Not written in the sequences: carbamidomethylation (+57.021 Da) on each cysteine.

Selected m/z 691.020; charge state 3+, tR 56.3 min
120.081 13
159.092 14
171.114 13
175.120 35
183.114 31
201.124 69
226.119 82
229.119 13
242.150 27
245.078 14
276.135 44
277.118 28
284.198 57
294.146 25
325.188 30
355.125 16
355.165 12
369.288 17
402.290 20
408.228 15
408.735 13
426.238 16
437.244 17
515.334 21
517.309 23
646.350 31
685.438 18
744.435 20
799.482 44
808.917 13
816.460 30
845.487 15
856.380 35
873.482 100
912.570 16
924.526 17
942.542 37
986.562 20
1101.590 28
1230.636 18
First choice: EVPQ(+0.98)VTWEDIGGLEDVKR
Match probability: 0.55
Runners-up: EVPQVTWEDIGGLEDVKR with an M+1 precursor 0.45
Protein match: Transitional endoplasmic reticulum ATPase (VCP, P55072); Position in protein: 470-487; Protein's organism: Homo sapiens
Labelled peaks for the leading candidate:
m/z 873.482: y8
m/z 201.124: a2
m/z 175.120: y1
m/z 646.350: y5
m/z 816.460: y7
m/z 1101.590: y10
m/z 517.309: y4
m/z 986.562: y9
m/z 402.290: y3
m/z 1230.636: y11
m/z 437.244: y8(2+)
m/z 159.092: imm. W
m/z 245.078: internal-ED
m/z 229.119: b2
m/z 808.917: y14(2+)
m/z 408.735: y7(2+)
m/z 171.114: internal-IG

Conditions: Source species: Homo sapiens. Fragmented by HCD.